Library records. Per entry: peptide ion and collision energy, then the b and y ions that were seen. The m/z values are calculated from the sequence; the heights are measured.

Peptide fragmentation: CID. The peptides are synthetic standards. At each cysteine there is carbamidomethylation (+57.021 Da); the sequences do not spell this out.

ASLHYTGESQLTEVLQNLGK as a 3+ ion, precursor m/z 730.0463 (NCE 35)
205.113	1	b4++
216.134	4	y4++
272.160	1	b3
317.218	40	y3
336.706	4	y6++
337.169	3	b6++
386.240	15	y7++
409.219	13	b4
430.201	17	b8++
431.261	270	y4
450.761	7	y8++
473.717	17	b9++
501.285	75	y9++
537.746	98	b10++
559.320	483	y5
572.283	26	b5
594.288	241	b11++
621.856	31	y11++
644.812	249	b12++
665.372	29	y12++
672.404	454	y6
673.330	185	b6
709.333	373	b13++
758.868	543	b14++
771.472	269	y7
808.928	18	y15++
815.410	563	b15++
859.394	46	b8
879.439	405	b16++
890.460	25	y16++
900.515	221	y8
936.460	164	b17++
946.427	20	b9
993.002	999	b18++
1001.563	222	y9
1015.531	3	y18++
1021.513	281	b19++
1074.485	74	b10
1114.647	35	y10
1187.569	66	b11
1242.705	6	y11
1288.617	13	b12
1417.659	7	b13
1515.801	1	y14

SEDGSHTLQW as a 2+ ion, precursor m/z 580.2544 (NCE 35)
205.097	465	y1
217.082	84	b2
307.114	35	b6++
332.109	58	b3
333.156	141	y2
342.677	31	y5++
386.193	26	y6++
389.130	27	b4
414.180	50	b8++
414.704	50	y7++
446.240	56	y3
472.217	99	y8++
476.162	135	b5
478.209	481	b9++
547.287	142	y4
613.221	69	b6
684.346	77	y5
714.269	42	b7
771.378	30	y6
827.353	243	b8
828.400	125	y7
943.427	122	y8
955.412	999	b9

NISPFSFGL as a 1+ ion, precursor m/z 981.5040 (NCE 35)
315.166	10	b3
336.192	4	y3
412.219	4	b4
423.224	18	y4
559.287	48	b5
570.292	14	y5
646.320	71	b6
667.345	999	y6
754.377	532	y7
793.388	450	b7
850.409	137	b8
867.461	28	y8

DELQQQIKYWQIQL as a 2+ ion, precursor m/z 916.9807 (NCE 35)
260.160	27	y2
358.161	35	b3
373.245	109	y3
486.219	49	b4
492.261	11	b8++
501.303	155	y4
546.316	8	y8++
610.345	12	y9++
614.278	57	b5
666.833	88	b10++
674.375	28	y10++
687.382	161	y5
730.862	413	b11++
738.404	73	y11++
742.337	117	b6
787.404	544	b12++
794.946	124	y12++
850.446	205	y6
851.433	999	b13++
855.421	592	b7
859.467	137	y13++
978.541	435	y7
983.516	105	b8
1091.625	132	y8
1146.579	330	b9
1219.683	76	y9
1332.658	631	b10
1347.742	64	y10
1460.717	379	b11
1475.801	12	y11
1573.801	718	b12
1588.885	6	y12

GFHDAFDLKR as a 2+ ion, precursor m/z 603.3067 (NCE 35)
175.119	41	y1
205.097	16	b2
303.214	65	y2
338.148	22	b6++
342.156	163	b3
375.219	6	y6++
395.661	15	b7++
416.298	375	y3
452.203	32	b8++
457.183	337	b4
501.262	999	y8++
516.251	39	b9++
528.220	233	b5
531.325	175	y4
574.796	184	y9++
675.289	110	b6
678.393	361	y5
749.430	582	y6
790.315	213	b7
864.457	780	y7
903.400	109	b8
1001.516	84	y8
1031.495	140	b9

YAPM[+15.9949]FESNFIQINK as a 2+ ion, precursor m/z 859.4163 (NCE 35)
261.156	9	y2
332.160	1	b3
374.240	15	y3
479.196	4	b4
482.267	1	y8++
502.298	32	y4
615.382	18	y5
620.322	1	y10++
626.264	7	b5
693.840	2	y11++
742.366	999	y12++
755.307	17	b6
762.451	11	y6
777.885	14	y13++
842.339	9	b7
876.494	11	y7
956.382	3	b8
963.526	37	y8
1092.568	25	y9
1103.450	7	b9
1216.534	22	b10
1239.637	33	y10
1344.593	16	b11
1386.672	3	y11
1457.677	20	b12
1483.725	7	y12
1554.762	1	y13
1571.720	6	b13

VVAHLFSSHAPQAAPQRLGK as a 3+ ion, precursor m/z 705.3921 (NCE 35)
199.144	7	b2
204.124	13	b4++
204.134	13	y2
237.163	11	y4++
270.181	45	b3
301.193	49	y5++
317.218	18	y3
334.200	35	b6++
385.238	36	y7++
407.240	149	b4
421.232	50	b8++
473.319	61	y4
484.785	29	y9++
489.761	263	b9++
520.324	341	b5
525.280	310	b10++
533.312	999	y10++
568.830	296	y11++
601.378	58	y5
637.360	75	y12++
637.836	407	b12++
667.393	280	b6
673.354	643	b13++
698.431	664	y6
708.873	15	b14++
724.392	227	y14++
754.425	57	b7
757.399	57	b15++
769.468	209	y7
797.926	435	y15++
821.428	30	b16++
840.505	251	y8
841.457	117	b8
854.468	792	y16++
899.479	132	b17++
922.998	393	y17++
958.516	668	y18++
968.564	50	y9
978.516	202	b9
984.532	94	b19++
1008.050	39	y19++
1049.553	635	b10
1065.616	323	y10
1136.653	49	y11
1146.605	14	b11
1274.664	15	b12
1345.701	5	b13
1416.738	14	b14

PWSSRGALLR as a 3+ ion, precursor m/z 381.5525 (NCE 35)
144.605	1	y2++
175.119	15	y1
201.147	4	y3++
236.666	1	y4++
284.139	94	b2
288.203	6	y2
307.656	20	b5++
343.227	13	y6++
371.171	13	b3
371.685	13	b7++
386.743	13	y7++
401.287	9	y3
428.227	6	b8++
430.259	999	y8++
458.203	4	b4
472.324	9	y4
484.769	6	b9++
523.299	988	y9++
529.346	18	y5
614.305	1	b5
671.326	1	b6
685.447	9	y6
742.363	1	b7
855.447	3	b8

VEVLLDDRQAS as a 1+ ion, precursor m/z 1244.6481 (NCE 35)
441.271	28	b4
461.247	524	y4
554.355	19	b5
576.274	999	y5
669.382	12	b6
691.301	100	y6
784.409	13	b7
804.385	43	y7
917.469	61	y8
940.510	414	b8
1016.537	856	y9
1068.568	151	b9
1139.605	437	b10
1145.580	14	y10

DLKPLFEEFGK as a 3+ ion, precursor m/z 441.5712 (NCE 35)
147.113	14	y1
176.105	5	y3++
179.110	5	b3++
204.134	92	y2
229.118	95	b2
240.626	15	y4++
284.179	59	b5++
305.148	157	y5++
351.203	206	y3
357.213	19	b3
357.713	337	b6++
378.682	288	y6++
422.234	212	b7++
435.224	516	y7++
454.266	14	b4
480.245	425	y4
483.750	76	y8++
486.755	89	b8++
547.798	999	y9++
560.290	124	b9++
567.350	512	b5
588.800	25	b10++
604.340	131	y10++
609.288	623	y5
714.419	175	b6
756.356	81	y6
843.461	33	b7
869.440	1	y7
966.493	7	y8
972.504	5	b8

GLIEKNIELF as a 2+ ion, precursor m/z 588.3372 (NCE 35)
166.086	28	y1
171.113	1	b2
271.171	2	b5++
279.170	186	y2
284.197	28	b3
328.192	6	b6++
382.221	9	y6++
408.213	53	y3
413.239	57	b4
449.256	70	b8++
503.284	227	y8++
505.798	594	b9++
521.297	21	y4
541.334	54	b5
559.826	999	y9++
635.340	41	y5
655.377	22	b6
763.435	53	y6
768.461	122	b7
892.477	79	y7
897.504	379	b8
1005.562	27	y8
1010.588	234	b9

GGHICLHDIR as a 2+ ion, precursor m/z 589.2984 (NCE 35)
175.119	23	y1
252.109	107	b3
288.203	689	y2
327.190	2	y5++
365.193	80	b4
388.187	5	b7++
403.230	62	y3
407.205	3	y6++
445.701	6	b8++
463.747	28	y7++
502.243	15	b9++
525.224	71	b5
532.277	233	y8++
540.289	131	y4
560.788	24	y9++
638.308	83	b6
653.373	72	y5
775.367	72	b7
813.404	320	y6
890.394	999	b8
926.488	150	y7
1003.478	48	b9